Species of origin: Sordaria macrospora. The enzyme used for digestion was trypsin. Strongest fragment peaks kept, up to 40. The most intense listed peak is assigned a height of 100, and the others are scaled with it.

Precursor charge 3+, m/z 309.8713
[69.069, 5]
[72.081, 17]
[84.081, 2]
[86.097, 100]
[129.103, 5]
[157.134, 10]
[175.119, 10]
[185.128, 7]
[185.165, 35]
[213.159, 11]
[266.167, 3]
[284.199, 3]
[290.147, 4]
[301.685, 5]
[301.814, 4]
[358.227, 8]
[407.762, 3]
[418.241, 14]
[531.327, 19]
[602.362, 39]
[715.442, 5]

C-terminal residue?
The residue is arginine (R).

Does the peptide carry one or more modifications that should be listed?
None.

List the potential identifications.
IVLALKDR - 0.99

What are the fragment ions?
imm(V) 72.08
imm(K-NH3) 84.08
imm(L/I) 86.10
int LA-CO 157.13
y1 175.12
int LA 185.13
a2 185.17
b2 213.16
y4++ 266.17
int VLA 284.20
y2 290.15
y5++ 301.69
y6++ 358.23
y7++ 407.76
y3 418.24
y4 531.33
y5 602.36
y6 715.44

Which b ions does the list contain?
b2.

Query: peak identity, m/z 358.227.
The signal at m/z 358.227 corresponds to y6++, namely the last 6 residues (LALKDR), charge 2+.